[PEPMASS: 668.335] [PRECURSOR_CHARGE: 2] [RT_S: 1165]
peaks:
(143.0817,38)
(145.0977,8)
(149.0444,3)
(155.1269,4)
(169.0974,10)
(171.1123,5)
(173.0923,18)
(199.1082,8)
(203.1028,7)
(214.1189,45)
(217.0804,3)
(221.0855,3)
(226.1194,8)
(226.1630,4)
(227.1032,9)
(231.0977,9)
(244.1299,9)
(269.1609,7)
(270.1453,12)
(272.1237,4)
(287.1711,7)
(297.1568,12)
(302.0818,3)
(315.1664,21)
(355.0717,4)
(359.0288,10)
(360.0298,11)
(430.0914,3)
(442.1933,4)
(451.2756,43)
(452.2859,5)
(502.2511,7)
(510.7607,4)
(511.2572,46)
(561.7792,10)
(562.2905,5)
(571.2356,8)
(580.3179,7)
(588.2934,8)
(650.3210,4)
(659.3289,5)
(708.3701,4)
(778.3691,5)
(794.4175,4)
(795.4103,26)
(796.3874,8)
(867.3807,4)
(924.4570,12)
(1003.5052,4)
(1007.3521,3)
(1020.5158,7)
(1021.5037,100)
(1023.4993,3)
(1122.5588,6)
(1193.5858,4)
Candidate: AAATPESQEPQAK(+8)
Estimated probability: 99%
Chemical formula: C49[13C]6H90N14[15N]2O22 | Bond coverage: 10 of 12 | Protein: MARCKS-related protein (MARCKSL1, P49006) | Position in protein: 145-157 | Organism: Homo sapiens | Observed mass: 1334.655 Da | Order taken from the database: P10-Q11
Interpreted peaks: y1 at 155.1269, y2 at 226.1630, y4 at 451.2756, y5 at 580.3179, y6 at 708.3701, y7 at 795.4103, y8 at 924.4570, y9 at 1021.5037, y9²⁺ at 511.2572, y10 at 1122.5588, y10²⁺ at 561.7792, y11 at 1193.5858, b2 at 143.0817, b3 at 214.1189, b4 at 315.1664, y9-H2O²⁺ at 502.2511, y11-H2O²⁺ at 588.2934, b4-H2O at 297.1568, b9-H2O at 867.3807, a4 at 287.1711, parent-H2O²⁺ at 659.3289, internal AT-CO at 145.0977, internal TP-CO at 171.1123, internal AT at 173.0923, internal TP at 199.1082, internal ES at 217.0804, internal PQ at 226.1194, internal PE at 227.1032, internal AAT at 244.1299, internal ATP at 270.1453, internal PESQ at 442.1933, internal PESQE at 571.2356

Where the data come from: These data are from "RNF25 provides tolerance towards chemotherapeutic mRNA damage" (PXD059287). Species sampled: Homo sapiens. Sample details: strain: HAP1; material: cells; dose: 5 µM; time: 4 hours; extract: diGly (ubiquitin remnant) peptide enrichment. The protease here was trypsin. Data were collected with HCD fragmentation on Q Exactive Plus.